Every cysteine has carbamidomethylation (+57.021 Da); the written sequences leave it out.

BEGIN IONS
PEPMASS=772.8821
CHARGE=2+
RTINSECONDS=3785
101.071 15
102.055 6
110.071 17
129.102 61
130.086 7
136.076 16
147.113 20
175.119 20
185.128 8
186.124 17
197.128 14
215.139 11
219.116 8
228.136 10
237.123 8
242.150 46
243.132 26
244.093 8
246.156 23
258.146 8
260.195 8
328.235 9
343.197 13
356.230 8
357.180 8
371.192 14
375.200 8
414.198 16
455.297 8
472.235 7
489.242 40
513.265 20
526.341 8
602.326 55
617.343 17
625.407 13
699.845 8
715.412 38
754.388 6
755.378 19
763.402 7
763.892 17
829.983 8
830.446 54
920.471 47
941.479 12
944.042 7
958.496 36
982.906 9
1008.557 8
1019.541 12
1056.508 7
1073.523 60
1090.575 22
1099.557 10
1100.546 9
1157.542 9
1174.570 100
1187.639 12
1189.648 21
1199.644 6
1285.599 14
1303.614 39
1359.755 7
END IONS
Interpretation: GALETDQDIINEAR
Reliability: 0.99
Formula: C63H105N19O26
Share of listed intensity explained: 50%
Residues the ladder does not order: G1-L3, Q7-D8
What each peak is: 1174.570 -> y10+ | 1073.523 -> y9+ | 602.326 -> y5+ | 242.150 -> b3+ | 489.242 -> y4+ | 1303.614 -> y11+ | 715.412 -> y6+ | 958.496 -> y8+ | 243.132 -> int LE | 246.156 -> y2+ | 175.119 -> y1+ | 101.071 -> a2+ | 371.192 -> b4+ | 1285.599 -> y11-H2O+ | 343.197 -> a4+ | 215.139 -> int LE-CO | 228.136 -> int IN | 1157.542 -> y10-NH3+ | 244.093 -> int DQ | 185.128 -> int AL | 699.845 -> y12-H2O++ | 375.200 -> y3+ | 102.055 -> immonium E

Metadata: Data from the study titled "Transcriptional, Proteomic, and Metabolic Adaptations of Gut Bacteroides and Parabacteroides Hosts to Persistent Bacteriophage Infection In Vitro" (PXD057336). Digestion enzyme: trypsin. Note that the data were acquired on Orbitrap Exploris 480 with HCD fragmentation.